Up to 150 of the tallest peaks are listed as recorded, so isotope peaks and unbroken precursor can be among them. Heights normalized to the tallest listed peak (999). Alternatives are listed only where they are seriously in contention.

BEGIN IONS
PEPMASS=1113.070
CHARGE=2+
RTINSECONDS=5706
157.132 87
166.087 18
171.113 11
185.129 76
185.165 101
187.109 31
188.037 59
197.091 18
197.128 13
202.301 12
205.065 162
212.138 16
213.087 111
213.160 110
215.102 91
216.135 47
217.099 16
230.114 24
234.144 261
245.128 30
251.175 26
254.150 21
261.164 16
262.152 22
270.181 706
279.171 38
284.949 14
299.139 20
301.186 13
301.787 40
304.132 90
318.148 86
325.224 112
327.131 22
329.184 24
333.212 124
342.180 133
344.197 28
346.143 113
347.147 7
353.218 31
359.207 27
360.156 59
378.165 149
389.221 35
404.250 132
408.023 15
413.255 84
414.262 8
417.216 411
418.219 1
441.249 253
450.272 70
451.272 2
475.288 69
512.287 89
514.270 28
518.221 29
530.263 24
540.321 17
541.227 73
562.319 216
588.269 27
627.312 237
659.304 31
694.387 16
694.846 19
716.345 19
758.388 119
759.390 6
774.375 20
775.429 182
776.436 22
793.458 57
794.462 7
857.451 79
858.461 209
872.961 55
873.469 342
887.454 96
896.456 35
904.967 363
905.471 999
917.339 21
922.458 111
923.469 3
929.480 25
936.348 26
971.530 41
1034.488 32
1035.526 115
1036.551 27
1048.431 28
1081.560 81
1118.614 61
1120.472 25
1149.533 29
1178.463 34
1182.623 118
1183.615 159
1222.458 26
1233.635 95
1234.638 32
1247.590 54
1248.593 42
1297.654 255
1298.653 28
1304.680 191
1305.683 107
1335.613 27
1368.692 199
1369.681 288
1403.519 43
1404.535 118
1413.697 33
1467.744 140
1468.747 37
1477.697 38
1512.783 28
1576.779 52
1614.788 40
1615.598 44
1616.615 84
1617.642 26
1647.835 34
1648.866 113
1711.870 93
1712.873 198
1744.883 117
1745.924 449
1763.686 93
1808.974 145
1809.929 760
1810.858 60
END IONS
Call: VLGM[Oxidation]PPFVADFLM[Oxidation]GGVSAAVSK, probability 0.99
Elemental formula: C101H161N23O29S2
Theoretical neutral mass: 2224.1272 Da
Intensity explained: 45%
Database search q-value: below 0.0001
Protein match: ADP/ATP translocase (SMACR_08176, A0A8S8ZKH8)
Protein positions: 7-28
Order taken from the database: V1-L2, P6-F7, F11-L12, G14-V16, S21-K22
Peak identities: b(3)+ at 270.181, b(4)+ at 417.216, y(18)++ at 904.967, y(2)+ at 234.144, y(13)+ at 1297.654, int PPFV at 441.249, int PPFVAD at 627.312, y(6)+ at 562.319, y(10)-CH4SO+ at 858.461, y(14)+ at 1368.692, y(14)-CH4SO+ at 1304.680, y(9)+ at 775.429, y(15)+ at 1467.744, int PPF at 342.180, y(4)+ at 404.250, y(3)+ at 333.212, b(7)+ at 758.388, y(12)+ at 1182.623, y(10)+ at 922.458, b(2)+ at 213.160, y(14)-CH4SO+ 13C at 1305.683, a(2)+ at 185.165, y(17)+ at 1711.870, int PPFVA at 512.287, int LGM[Oxidation] at 318.148, b(8)+ at 857.451, b(5)-CH4SO+ at 450.272, y(5)+ at 475.288, y(12)-CH4SO+ at 1118.614, b(8)-CH4SO+ at 793.458, y(18)-CH4SO++ at 872.961, y(2)-H2O+ at 216.135, y(15)+ 13C at 1468.747, y(18)-NH3++ at 896.456, a(4)+ at 389.221, b(4)-CH4SO+ at 353.218, y(13)+ 13C at 1298.653, b(5)+ at 514.270, int PFV at 344.197, int SAA at 230.114, int PFVAD at 530.263, int VSAA at 329.184, y(9)+ 13C at 776.436, b(7)-CH4SO+ at 694.387, b(8)-CH4SO+ 13C at 794.462, b(7)+ 13C at 759.390, y(10)+ 13C at 923.469, b(5)-CH4SO+ 13C at 451.272, b(4)+ 13C at 418.219

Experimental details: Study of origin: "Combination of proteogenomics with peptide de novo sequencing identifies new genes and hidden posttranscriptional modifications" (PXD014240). The sample was obtained from Sordaria macrospora. Sample details: strain: R19027 (wild type); genotype: wild type; genome: PRJNA391581; material: mycelium; time: 7 days; medium: BMM liquid medium; method: trypsin digestion, pH 8. Enzyme used for proteolysis: trypsin.